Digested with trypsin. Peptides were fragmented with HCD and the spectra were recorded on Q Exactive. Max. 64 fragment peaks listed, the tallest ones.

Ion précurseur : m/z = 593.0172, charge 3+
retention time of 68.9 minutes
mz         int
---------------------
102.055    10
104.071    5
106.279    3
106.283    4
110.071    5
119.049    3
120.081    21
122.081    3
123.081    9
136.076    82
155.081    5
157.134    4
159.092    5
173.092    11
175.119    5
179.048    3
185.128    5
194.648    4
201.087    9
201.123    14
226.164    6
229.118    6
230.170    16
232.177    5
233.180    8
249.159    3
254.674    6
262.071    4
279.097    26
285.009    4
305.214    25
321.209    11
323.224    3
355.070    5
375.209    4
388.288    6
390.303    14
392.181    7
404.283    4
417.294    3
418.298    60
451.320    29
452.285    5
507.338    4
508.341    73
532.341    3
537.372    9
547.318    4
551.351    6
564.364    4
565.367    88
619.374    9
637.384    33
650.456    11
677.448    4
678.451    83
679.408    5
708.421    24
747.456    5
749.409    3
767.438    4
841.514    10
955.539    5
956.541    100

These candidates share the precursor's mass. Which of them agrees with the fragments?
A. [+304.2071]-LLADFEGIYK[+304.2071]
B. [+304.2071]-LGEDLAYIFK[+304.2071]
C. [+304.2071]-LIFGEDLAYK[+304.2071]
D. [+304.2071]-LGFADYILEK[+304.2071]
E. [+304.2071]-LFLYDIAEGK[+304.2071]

(E)
Number of matched b and y ions: 3 for A, 3 for B, 4 for C, 3 for D and 11 for E.

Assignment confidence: 99%
Fragment matches: {"imm(E)": 102.055, "imm(F)": 120.081, "imm(Y)": 136.076, "internal IA-CO": 157.134, "internal AE-CO": 173.092, "internal IA": 185.128, "internal AE": 201.087, "internal DI-CO": 201.123, "y1++": 226.164, "internal DI": 229.118, "y2++": 254.674, "internal YD": 279.097, "tag ion": 305.214, "a1": 390.303, "internal LYD": 392.181, "b1": 418.298, "y1": 451.320, "y2": 508.341, "a2": 537.372, "b2": 565.367, "y3-H2O": 619.374, "y3": 637.384, "a3": 650.456, "b3": 678.451, "y4": 708.421, "b4": 841.514, "b5": 956.541}